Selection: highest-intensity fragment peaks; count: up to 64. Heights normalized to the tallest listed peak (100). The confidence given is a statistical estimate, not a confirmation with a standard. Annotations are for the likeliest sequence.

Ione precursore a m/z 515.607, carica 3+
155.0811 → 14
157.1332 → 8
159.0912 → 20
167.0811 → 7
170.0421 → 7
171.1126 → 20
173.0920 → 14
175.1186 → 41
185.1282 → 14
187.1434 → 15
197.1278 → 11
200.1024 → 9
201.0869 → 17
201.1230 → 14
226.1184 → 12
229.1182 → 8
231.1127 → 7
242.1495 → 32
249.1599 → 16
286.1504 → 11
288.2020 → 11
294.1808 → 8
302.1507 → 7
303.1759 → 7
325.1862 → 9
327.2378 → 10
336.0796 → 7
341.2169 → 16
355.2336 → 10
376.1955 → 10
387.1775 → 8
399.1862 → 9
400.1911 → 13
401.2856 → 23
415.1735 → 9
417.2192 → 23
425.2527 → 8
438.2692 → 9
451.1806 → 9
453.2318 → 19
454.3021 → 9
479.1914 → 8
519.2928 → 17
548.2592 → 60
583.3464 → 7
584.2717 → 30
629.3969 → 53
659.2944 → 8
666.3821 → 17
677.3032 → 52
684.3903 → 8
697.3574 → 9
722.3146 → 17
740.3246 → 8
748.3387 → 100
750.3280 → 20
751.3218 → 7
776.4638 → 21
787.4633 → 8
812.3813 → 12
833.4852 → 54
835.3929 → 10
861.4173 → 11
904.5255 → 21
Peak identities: b2 (171.11) | y1 (175.12) | b3 (242.15) | y2-NH3 (286.15) | y2 (303.18) | a4 (327.24) | internal-GALV (341.22) | b4 (355.23) | y3-NH3 (400.19) | y3 (417.22) | b5 (454.30) | y4 (548.26) | b6 (583.35) | y5-H2O (659.29) | b7-H2O (666.38) | y5 (677.30) | b7 (684.39) | y6 (748.34) | y7 (861.42)
Putative IDs:
#1 LGALVETIAEMNQR - near certain
Molecular formula: C65H113N19O22S | Bond coverage: 12 of 13 | Protein: MotA/TolQ/ExbB proton channel family protein (SPO3172, Q5LNN1) | Protein's organism: Ruegeria pomeroyi | Observed mass: 1543.799 Da | Residues whose order the peaks leave open: L1-G2

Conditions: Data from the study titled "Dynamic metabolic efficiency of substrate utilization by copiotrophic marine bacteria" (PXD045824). Species listed for the study: Alteromonas macleodii and Ruegeria pomeroyi DSS-3. Sample conditions: strain: DSS-3; material: cells; medium: acetate. The digest was prepared with trypsin. Instrument used: Orbitrap Fusion.